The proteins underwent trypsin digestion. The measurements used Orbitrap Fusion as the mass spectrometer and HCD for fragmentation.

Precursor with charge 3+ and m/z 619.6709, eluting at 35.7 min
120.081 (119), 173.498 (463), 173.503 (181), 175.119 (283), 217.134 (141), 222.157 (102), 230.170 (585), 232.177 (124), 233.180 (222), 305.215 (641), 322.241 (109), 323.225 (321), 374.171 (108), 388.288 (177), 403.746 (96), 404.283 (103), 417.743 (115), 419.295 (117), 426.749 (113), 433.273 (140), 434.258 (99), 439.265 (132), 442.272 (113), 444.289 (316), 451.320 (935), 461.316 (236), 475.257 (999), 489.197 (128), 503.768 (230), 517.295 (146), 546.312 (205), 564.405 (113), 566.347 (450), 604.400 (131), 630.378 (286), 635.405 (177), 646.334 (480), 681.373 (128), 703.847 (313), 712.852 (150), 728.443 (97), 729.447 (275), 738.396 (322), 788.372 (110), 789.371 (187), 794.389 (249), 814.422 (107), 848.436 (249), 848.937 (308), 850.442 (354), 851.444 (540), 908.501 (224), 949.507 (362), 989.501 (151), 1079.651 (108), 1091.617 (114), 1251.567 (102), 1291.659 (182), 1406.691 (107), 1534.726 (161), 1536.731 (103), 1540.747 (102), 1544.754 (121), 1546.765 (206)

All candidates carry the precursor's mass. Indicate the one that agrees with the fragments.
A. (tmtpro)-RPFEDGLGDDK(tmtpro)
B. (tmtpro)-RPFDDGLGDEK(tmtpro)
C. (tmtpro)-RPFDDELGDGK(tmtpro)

It is A, (tmtpro)-RPFEDGLGDDK(tmtpro). A count of matched b and y ions gives 14 for A, 4 for B and 4 for C.

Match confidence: 0.99
Ions assigned: 451.320: y1 | 566.347: y2 | 681.373: y3 | 738.396: y4 | 908.501: y6 | 461.316: b1 | 417.743: b4 2+ | 949.507: b5 | 475.257: b5 2+ | 503.768: b6 2+ | 1291.659: b9 | 646.334: b9 2+ | 1406.691: b10 | 703.847: b10 2+ | 989.501: b6-NH3 | 374.171: PFE internal | 489.197: PFED internal | 120.081: imm. F | 305.215: cleaved tag